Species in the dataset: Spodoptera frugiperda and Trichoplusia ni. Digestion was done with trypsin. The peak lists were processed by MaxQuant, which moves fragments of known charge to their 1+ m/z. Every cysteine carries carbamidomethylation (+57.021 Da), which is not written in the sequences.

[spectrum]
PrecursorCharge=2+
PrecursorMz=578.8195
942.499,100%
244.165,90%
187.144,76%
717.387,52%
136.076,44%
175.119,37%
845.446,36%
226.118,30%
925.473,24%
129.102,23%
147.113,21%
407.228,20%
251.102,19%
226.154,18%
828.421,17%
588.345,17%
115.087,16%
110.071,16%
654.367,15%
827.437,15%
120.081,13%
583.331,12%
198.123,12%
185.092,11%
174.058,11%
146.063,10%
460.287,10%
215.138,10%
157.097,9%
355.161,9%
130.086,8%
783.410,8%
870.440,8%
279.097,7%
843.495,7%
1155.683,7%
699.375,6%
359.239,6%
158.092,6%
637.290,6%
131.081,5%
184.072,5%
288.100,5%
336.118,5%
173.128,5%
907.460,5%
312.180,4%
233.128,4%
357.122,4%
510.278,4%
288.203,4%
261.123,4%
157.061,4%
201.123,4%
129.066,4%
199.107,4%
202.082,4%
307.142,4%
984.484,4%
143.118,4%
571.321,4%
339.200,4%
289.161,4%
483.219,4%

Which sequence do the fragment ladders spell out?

Neutral precursor mass: 1155.624 Da, from m/z 578.8195 at charge 2+.

y series, C-terminal end first, starting from the mass of water plus a proton (19.018):
y1 175.119: +156.101 = R
y2 288.203: +113.084 = L/I
y3 359.239: +71.036 = A
y4 460.287: +101.048 = T
y5 588.345: +128.058 = Q
y6 717.387: +129.042 = E
y7 845.446: +128.059 = Q
y8 942.499: +97.053 = P
MH+ exceeds the last y ion by 214.13, corresponding to a gap that fits L/I + T (order open)

These steps get as far as [214.13 Da]PQEQTALR, leaving the gaps open. L stands for leucine or isoleucine, which have the same mass.

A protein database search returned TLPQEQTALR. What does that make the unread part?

214.13 Da is TL, whose residues add up to 214.132.
The whole peptide comes to 1155.625 Da, against 1155.624 measured.

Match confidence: confident
Peaks accounted for:
y1-NH3	158.09
y1	175.12
a2	187.14
int(PQ-CO)	198.12
b2	215.14
int(PQ)	226.12
y2	288.20
int(LPQ)	339.20
int(PQE)	355.16
y3	359.24
y4	460.29
int(PQEQ)	483.22
y5-NH3	571.32
y5	588.35
y6-H2O	699.38
y6	717.39
y7-H2O	827.44
y7-NH3	828.42
y7	845.45
y8-NH3	925.47
y8	942.50